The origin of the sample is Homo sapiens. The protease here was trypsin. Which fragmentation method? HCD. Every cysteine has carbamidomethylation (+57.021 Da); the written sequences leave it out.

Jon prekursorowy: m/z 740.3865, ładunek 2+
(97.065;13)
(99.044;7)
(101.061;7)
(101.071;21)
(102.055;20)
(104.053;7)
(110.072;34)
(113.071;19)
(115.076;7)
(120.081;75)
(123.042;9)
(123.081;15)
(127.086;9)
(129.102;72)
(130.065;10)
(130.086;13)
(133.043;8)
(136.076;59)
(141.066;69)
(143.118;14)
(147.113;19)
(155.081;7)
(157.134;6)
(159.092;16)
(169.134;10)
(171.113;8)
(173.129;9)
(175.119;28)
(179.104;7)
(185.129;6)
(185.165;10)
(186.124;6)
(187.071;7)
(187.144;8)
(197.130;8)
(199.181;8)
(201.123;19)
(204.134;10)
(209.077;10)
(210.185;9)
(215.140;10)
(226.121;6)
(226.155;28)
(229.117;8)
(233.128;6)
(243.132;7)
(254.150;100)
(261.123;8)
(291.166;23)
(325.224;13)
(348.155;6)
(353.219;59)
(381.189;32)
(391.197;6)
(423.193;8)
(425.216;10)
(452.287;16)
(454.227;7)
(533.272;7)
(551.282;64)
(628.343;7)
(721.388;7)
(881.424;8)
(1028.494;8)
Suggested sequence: (+43.01)-PLVVFCGLPYSGK
Chance of being right: 99%
Other contenders: n/a
PTMs: carbamylation on the N-terminus
Molecular formula: C69H106N16O18S
Calculated mass: 1478.7592 Da
Error: -0.5 ppm
Taxon: Homo sapiens
Neutral mass: 1478.758 Da
Stretches of unproven order: G7-L8
Fragment assignments:
113.071	a1
120.081	imm F
129.102	y1-H2O
130.086	y1-NH3
133.043	imm C(cam)
136.076	imm Y
141.066	b1
143.118	int GL-CO
147.113	y1
171.113	int GL
186.124	y2-H2O
204.134	y2
226.155	a2
233.128	int PY-CO
254.150	b2
261.123	int PY
291.166	y3
325.224	a3
348.155	int PYS
353.219	b3
452.287	b4
454.227	y4
533.272	y5-H2O
551.282	y5
721.388	y7
881.424	y8
1028.494	y9